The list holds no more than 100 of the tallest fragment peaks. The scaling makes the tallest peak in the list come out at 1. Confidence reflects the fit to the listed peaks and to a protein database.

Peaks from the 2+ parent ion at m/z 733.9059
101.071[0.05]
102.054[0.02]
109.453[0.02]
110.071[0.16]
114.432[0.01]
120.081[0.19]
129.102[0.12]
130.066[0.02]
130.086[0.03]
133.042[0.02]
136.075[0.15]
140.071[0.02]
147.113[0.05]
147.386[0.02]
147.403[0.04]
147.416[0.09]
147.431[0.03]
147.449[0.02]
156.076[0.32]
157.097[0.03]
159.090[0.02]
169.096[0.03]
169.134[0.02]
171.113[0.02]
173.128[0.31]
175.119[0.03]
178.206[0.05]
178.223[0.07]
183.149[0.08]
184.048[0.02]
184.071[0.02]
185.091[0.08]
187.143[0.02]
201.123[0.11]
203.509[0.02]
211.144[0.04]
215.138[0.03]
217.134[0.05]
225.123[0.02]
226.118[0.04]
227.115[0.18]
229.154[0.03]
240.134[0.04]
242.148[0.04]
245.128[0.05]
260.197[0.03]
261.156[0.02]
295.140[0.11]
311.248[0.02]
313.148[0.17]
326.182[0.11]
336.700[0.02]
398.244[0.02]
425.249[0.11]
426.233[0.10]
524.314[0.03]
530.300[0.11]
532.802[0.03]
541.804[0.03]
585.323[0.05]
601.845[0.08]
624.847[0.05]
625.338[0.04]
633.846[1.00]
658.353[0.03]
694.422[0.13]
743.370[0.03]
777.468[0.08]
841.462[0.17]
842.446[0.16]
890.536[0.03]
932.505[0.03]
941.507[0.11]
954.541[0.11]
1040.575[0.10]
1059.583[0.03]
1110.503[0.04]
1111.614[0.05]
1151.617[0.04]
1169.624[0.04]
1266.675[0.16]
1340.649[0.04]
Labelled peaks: y1 156.076, y2 227.115, y3 326.182, y4 425.249, y5 524.314, y7 694.422, y8 841.462, y9 954.541, y10++ 541.804, y11 1169.624, y11++ 585.323, y12 1266.675, y12++ 633.846, b2 201.123, y8-CH4SO 777.468, y9-CH4SO 890.536, y11-H2O 1151.617, y12-CH4SO++ 601.845, y12-H2O++ 624.847, y12-NH3++ 625.338, a2 173.128, PS-CO internal 157.097, GL internal 171.113, PS internal 185.091, QI internal 242.148, PSQ-H2O internal 295.140, PSQ internal 313.148, PSQI internal 426.233, immonium Q 101.071, immonium H 110.071
Proposed sequence: TVPSQIM[Oxidation]GLVVVAH
Confidence in the match: secure, 99%
Alternative assignments: none close
PTMs: oxidation on M7; Molecular formula: C65H111N17O19S; Monoisotopic mass: 1465.7963 Da; Precursor error: +0.7 ppm; Bonds covered: 11 of 13; Peptide ends: one end was not made by the enzyme

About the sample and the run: Conditions of this sample: run type: standard; material: synthetic tryptic peptide pool. Fragment spectra were generated by HCD and measured on Orbitrap Fusion ETD. No biological sample was used; the peptides were synthesised.